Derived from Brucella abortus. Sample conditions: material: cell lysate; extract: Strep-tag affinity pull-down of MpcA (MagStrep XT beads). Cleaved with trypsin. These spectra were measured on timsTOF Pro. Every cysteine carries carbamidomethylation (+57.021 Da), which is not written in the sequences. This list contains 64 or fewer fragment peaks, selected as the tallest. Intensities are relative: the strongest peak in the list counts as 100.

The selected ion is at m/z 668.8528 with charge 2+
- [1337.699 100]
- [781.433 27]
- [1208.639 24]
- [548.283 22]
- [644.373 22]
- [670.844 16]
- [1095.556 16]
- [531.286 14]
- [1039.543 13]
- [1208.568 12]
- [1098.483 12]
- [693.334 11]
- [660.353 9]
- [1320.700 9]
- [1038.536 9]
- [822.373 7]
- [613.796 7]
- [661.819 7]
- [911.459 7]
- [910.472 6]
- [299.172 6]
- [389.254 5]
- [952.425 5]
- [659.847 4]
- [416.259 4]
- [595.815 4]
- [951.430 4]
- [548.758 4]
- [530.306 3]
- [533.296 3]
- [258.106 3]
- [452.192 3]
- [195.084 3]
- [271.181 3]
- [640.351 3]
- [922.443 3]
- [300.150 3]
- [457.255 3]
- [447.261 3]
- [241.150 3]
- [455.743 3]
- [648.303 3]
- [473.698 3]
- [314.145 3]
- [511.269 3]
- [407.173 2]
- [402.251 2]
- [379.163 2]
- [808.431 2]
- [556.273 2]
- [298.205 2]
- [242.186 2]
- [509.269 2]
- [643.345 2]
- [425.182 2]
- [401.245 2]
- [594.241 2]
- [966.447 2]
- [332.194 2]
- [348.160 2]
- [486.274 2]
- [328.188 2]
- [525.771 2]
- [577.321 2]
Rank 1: GALGGAEHIDAVAR
Probability correct: 99%
Monoisotopic mass: 1335.6895 Da; Error: +1.1 ppm; Share of listed intensity explained: 37%; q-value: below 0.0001; Source protein: Glycine betaine/L-proline ABC transporter, periplasmic glycine betaine-binding protein, hypothetical (BruAb2_0494, Q578M1); Taxon: Brucella abortus; Order not shown by the fragments: G5-A6, A11-R14
Peak assignments: b4 299.172, y4 416.259, y8^2 455.743, y5 531.286, y11^2 548.283, b7 556.273, y12-18^2 595.815, y13^2 640.351, y6 644.373, prec-18^2 659.847, b8 693.334, y7 781.433, y8 910.472, y10 1038.536, y11 1095.556, y12 1208.639